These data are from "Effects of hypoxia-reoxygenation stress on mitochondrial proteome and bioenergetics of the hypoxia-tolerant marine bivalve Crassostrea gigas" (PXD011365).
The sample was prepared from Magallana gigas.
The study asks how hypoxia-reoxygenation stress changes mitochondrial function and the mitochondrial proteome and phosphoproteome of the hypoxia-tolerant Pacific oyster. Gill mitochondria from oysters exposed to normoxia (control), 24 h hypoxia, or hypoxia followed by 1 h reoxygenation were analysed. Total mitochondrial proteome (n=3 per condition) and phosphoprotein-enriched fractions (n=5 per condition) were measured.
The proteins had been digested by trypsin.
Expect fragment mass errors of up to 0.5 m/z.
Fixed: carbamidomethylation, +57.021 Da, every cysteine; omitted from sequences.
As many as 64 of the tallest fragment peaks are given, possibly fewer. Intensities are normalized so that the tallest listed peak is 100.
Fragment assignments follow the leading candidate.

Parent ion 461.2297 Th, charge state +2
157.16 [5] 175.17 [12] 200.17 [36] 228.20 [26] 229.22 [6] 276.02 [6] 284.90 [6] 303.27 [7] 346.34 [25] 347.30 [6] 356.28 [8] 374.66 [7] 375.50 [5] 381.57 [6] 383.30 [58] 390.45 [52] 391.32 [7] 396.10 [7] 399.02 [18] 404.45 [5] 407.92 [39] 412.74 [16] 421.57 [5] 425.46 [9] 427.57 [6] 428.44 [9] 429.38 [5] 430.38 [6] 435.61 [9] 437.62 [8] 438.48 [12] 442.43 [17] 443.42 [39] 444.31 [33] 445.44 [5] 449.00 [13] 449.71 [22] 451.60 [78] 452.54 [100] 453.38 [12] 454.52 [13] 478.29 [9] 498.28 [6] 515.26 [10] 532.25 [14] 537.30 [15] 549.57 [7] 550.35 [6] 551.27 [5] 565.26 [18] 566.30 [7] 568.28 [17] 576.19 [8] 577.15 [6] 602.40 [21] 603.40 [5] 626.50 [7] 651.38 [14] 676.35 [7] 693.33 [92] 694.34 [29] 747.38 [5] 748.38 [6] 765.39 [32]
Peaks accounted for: y1 = 175.17, y2 = 303.27, y6²⁺ = 383.30, precursor-H2O²⁺ = 452.54, b5-NH3 = 515.26, b5 = 532.25, y4 = 537.30, y5 = 651.38, y6-NH3 = 748.38, y6 = 765.39
Best candidate: GVNNFSQR
ID confidence: 0.99
Other candidates: none
Formula: C38H60N14O13; Monoisotopic mass: 920.4464 Da; Precursor mass error: -1.7 ppm; Explained intensity: 24%; Protein: Aminoacyl-transfer RNA synthetases class-II family profile domain-containing protein (A0A8W8KD02); Location: 54-61